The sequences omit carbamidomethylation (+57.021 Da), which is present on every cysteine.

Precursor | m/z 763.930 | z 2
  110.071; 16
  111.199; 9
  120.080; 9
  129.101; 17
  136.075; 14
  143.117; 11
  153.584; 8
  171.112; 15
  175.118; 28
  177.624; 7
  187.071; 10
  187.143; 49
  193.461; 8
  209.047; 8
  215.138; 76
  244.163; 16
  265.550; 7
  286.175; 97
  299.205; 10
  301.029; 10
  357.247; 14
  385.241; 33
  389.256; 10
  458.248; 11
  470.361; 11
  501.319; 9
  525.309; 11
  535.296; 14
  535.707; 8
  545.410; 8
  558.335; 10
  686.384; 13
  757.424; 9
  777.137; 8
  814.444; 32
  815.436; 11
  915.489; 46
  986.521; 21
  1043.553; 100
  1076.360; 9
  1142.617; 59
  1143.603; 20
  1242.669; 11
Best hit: TIAVVGATGAQGGGLVR
Confidence: almost certain
Elemental formula: C65H115N21O21
Calculated monoisotopic mass: 1525.8576 Da
Explained intensity: 70%
Bonds covered: 12 of 16
Protein: NmrA-like family domain-containing protein 1 (NMRAL, A0A0K2GHQ7)
Protein's organism: Nitrospira moscoviensis
Precursor neutral mass: 1525.845 Da
Stretches of unproven order: T1-I2, G13-V16
Peak labels: 1043.553 y12; 286.175 b3; 215.138 b2; 1142.617 y13; 187.143 a2; 915.489 y10; 385.241 b4; 814.444 y9; 175.118 y1; 986.521 y11; 171.112 int. AV; 357.247 a4; 686.384 y7; 143.117 int. AV-28; 458.248 y10(2+); 558.335 y6; 501.319 y5; 757.424 y8

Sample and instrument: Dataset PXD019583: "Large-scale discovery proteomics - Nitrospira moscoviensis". Organism(s): Nitrospira moscoviensis. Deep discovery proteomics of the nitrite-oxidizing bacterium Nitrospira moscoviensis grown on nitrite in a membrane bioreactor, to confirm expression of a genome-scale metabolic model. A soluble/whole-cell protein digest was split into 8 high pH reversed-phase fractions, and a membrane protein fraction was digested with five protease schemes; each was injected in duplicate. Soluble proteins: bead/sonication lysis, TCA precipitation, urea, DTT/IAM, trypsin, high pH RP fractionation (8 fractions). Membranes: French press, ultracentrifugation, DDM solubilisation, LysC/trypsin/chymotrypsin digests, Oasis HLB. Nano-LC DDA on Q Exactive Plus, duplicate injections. Digestion enzyme: trypsin.